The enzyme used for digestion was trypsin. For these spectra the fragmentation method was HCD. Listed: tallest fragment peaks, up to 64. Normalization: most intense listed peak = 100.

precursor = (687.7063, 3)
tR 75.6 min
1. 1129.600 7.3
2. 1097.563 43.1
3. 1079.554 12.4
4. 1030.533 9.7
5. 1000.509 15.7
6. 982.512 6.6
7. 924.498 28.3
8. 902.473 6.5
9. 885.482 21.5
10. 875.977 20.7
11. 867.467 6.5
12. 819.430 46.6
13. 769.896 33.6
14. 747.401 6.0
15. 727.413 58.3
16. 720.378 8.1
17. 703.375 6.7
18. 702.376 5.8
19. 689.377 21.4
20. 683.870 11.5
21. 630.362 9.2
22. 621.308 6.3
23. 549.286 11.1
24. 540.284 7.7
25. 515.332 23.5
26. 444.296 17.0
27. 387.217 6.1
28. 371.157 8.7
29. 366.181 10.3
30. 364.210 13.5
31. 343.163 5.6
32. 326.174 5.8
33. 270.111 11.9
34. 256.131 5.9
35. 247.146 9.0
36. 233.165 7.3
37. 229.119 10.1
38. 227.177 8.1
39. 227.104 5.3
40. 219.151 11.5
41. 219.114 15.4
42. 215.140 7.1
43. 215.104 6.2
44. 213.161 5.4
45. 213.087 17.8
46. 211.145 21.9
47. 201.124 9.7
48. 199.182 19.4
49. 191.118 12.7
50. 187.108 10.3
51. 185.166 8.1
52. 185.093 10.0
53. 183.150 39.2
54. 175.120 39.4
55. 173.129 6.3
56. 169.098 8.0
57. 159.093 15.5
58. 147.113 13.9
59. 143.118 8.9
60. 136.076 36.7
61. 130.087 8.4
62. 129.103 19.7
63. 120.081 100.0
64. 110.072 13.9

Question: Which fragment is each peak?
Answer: 175.12 -> y1+ +R, 515.33 -> y4+ +VQL, 630.36 -> y5+ +D, 727.41 -> y6+ +P, 364.21 -> y6++, 885.48 -> y8+ +GT, 1000.51 -> y9+ +D, 1097.56 -> y10+ +P, 549.29 -> y10++, 219.11 -> b2+ +FA, 366.18 -> b3+ +F, 867.47 -> y8-H2O+, 1079.55 -> y10-H2O+, 540.28 -> y10-H2O++, 621.31 -> b6-H2O+, 720.38 -> b7-H2O+, 191.12 -> a2+, 169.10 -> internal VS-H2O, 183.15 -> internal LP-CO, 185.09 -> internal PD-CO, 185.17 -> internal VL-CO, 187.11 -> internal VS, 199.18 -> internal LL-CO, 211.15 -> internal LP, 213.09 -> internal PD, 213.16 -> internal VL, 215.10 -> internal DV, 219.15 -> internal FV-CO, 227.18 -> internal LL, 247.15 -> internal FV, 256.13 -> internal GTP, 270.11 -> internal PDG, 326.17 -> internal LPD, 343.16 -> internal DVQ, 371.16 -> internal PDGT, 120.08 -> imm(F)

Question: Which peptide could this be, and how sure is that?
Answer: FAFVSSVLLPDGTPDVQLR [99%]

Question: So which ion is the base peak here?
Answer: Identity of m/z 120.081: imm(F) - the immonium ion of phenylalanine.

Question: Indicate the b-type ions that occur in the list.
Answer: b2 and b3.